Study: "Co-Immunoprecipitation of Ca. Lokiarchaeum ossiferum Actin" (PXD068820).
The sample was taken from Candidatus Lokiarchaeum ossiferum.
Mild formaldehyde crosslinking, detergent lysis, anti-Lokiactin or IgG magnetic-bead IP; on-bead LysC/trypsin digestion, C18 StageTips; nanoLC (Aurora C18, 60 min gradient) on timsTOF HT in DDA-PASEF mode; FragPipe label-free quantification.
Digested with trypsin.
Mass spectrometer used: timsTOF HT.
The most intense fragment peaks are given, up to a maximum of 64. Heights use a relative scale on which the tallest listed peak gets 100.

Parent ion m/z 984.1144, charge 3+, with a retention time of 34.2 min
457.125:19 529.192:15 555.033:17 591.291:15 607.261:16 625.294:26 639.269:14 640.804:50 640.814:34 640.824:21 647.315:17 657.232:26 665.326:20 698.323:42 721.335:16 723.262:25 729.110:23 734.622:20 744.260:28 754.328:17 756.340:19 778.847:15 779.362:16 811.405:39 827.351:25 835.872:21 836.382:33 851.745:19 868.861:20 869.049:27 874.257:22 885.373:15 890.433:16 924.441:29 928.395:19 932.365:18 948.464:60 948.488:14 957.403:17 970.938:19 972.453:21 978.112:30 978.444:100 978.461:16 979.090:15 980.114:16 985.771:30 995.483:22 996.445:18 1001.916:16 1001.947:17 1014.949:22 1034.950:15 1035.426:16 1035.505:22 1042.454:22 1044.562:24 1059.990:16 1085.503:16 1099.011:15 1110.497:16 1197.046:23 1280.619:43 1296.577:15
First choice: SRSSQTSTISYQDNDPSTAGIETYDAR, high
Share of listed intensity explained: 38% | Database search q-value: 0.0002
Marked peaks:
y5	625.294
y12++	640.814
b6	647.315
y13++	698.323
b13++	721.335
y6	754.328
b15-NH3++	827.351
b15++	835.872
y8	924.441
b9	948.464
parent-H2O+++	978.112
b18++	978.444
y9	995.483
y18++	1001.947
b10	1035.505
b20++	1042.454
b21++	1099.011
y12	1280.619